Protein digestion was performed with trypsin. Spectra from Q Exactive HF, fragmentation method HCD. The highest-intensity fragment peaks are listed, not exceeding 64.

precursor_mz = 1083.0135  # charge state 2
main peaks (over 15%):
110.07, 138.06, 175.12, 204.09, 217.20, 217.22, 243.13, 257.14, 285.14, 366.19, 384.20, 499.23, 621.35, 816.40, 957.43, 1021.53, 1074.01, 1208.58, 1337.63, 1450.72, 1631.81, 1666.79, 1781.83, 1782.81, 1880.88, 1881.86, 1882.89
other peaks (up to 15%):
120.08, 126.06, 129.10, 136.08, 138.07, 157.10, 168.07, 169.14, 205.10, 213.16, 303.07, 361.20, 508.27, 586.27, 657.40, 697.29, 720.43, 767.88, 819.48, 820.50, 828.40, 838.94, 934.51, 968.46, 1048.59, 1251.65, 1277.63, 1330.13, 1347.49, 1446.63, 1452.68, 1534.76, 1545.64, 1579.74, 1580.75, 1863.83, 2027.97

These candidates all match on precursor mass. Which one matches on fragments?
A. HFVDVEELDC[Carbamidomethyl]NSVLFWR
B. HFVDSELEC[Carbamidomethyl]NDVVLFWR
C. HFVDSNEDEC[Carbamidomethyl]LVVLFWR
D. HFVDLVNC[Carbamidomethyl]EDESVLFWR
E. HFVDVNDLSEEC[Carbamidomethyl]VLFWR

Final answer: B, HFVDSELEC[Carbamidomethyl]NDVVLFWR.

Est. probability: 0.99
Assignments: 110.07 is imm(H), 120.08 is imm(F), 175.12 is y1, 213.16 is internal-VL, 243.13 is internal-EL, 257.14 is a2, 285.14 is b2, 361.20 is y2, 366.19 is b3-H2O, 384.20 is b3, 499.23 is b4, 508.27 is y3, 586.27 is b5, 621.35 is y4, 697.29 is b6-H2O, 720.43 is y5, 819.48 is y6, 828.40 is b7, 934.51 is y7, 957.43 is b8, 1074.01 is p-H2O++, 1208.58 is y9, 1337.63 is y10, 1450.72 is y11, 1579.74 is y12, 1666.79 is y13, 1781.83 is y14, 1863.83 is y15-NH3, 1880.88 is y15, 2027.97 is y16